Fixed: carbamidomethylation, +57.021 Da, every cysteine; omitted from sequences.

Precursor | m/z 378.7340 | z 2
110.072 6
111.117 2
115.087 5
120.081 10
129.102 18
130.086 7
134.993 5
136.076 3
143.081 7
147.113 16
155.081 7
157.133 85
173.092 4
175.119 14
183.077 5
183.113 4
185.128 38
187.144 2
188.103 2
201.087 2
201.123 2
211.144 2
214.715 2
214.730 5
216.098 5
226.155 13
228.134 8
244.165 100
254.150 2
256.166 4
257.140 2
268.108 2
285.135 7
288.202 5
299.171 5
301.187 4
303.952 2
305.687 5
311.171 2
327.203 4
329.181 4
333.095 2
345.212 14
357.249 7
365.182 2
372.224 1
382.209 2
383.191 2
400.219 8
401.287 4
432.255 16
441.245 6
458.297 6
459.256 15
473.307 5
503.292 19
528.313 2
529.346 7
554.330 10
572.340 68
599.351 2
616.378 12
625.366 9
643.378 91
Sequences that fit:
  LALNTPK (0.99)
Chemical formula: C34H61N9O10
Monoisotopic mass: 755.4541 Da
Intensity explained: 71%
Cleavages seen: 6 of 6
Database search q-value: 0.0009
Species: Mus musculus
Order not fixed by the main ion series: none
Explained peaks:
110.072 6 unassigned
111.117 2 unassigned
115.087 5 unassigned
120.081 10 unassigned
129.102 18 y1-H2O
130.086 7 y1-NH3
134.993 5 unassigned
136.076 3 unassigned
143.081 7 unassigned
147.113 16 y1
155.081 7 unassigned
157.133 85 a2
173.092 4 unassigned
175.119 14 unassigned
183.077 5 unassigned
183.113 4 unassigned
185.128 38 b2
187.144 2 unassigned
188.103 2 internal NT-CO
201.087 2 unassigned
201.123 2 unassigned
211.144 2 unassigned
214.715 2 unassigned
214.730 5 unassigned
216.098 5 internal NT
226.155 13 y2-H2O
228.134 8 internal LN
244.165 100 y2
254.150 2 unassigned
256.166 4 unassigned
257.140 2 unassigned
268.108 2 unassigned
285.135 7 unassigned
288.202 5 unassigned
299.171 5 internal ALN
301.187 4 unassigned
303.952 2 unassigned
305.687 5 unassigned
311.171 2 internal LNT-H2O
327.203 4 y3-H2O
329.181 4 internal LNT
333.095 2 unassigned
345.212 14 y3
357.249 7 unassigned
365.182 2 unassigned
372.224 1 unassigned
382.209 2 unassigned
383.191 2 unassigned
400.219 8 internal ALNT
401.287 4 unassigned
432.255 16 unassigned
441.245 6 y4-H2O
458.297 6 unassigned
459.256 15 y4
473.307 5 unassigned
503.292 19 unassigned
528.313 2 unassigned
529.346 7 unassigned
554.330 10 y5-H2O
572.340 68 y5
599.351 2 unassigned
616.378 12 unassigned
625.366 9 y6-H2O
643.378 91 y6

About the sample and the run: Sample: Mus musculus. The study seeks RNA-binding proteins that prefer m6A-modified RNA, using a biotinylated RNA bait from a known m6A site in the Dlg4 (PSD-95) mRNA 3'-UTR. Lysates of a mouse hippocampal cell line were pulled down with m6A-RNA, unmodified A-RNA or no RNA, and the eluates were compared by proteomics. The protein sample was treated with trypsin for digestion. Instrument: Q Exactive HF.